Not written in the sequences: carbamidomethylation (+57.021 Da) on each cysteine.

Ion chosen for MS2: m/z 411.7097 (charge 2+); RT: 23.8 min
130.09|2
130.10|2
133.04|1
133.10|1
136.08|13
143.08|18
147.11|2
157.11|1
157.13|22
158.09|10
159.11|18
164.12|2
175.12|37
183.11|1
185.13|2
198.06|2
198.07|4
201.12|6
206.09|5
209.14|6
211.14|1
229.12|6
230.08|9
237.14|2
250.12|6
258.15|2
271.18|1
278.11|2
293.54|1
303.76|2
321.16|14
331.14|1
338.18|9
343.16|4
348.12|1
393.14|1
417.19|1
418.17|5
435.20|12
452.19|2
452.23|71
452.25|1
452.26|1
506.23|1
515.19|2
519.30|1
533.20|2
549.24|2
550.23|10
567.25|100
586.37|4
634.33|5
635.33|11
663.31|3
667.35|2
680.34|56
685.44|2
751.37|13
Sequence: AAIDNYR
Reliability: very strong, 99%
Alternative assignments: nothing close
Calculated mass: 821.4032 Da; Precursor error: +2.0 ppm; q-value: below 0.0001; Protein: Tenascin (TNC, A0A3Q2HD92); Residues: 918-924; Protein's organism: Equus caballus; Precursor neutral mass: 821.405 Da; Stretches of unproven order: none
Annotated peaks:
567.25,y4+
452.23,y3+
680.34,y5+
175.12,y1+
157.13,int. AI-CO
143.08,b2+
321.16,y2-NH3+
136.08,Y immonium
751.37,y6+
435.20,y3-NH3+
158.09,y1-NH3+
550.23,y4-NH3+
338.18,y2+
230.08,int. DN
250.12,int. NY-CO
201.12,int. ID-CO
229.12,int. ID
343.16,int. IDN
663.31,y5-NH3+
185.13,int. AI
549.24,y4-H2O+
278.11,int. NY
157.11,y1-H2O+
393.14,int. DNY
506.23,int. IDNY

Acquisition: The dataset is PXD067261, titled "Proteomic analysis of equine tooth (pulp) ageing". Sample organism: Equus caballus. Experimental condition: material: dental pulp of cheek tooth; extract: guanidine hydrochloride extract. Protein cleavage by trypsin. The peptides were measured on Q Exactive HF.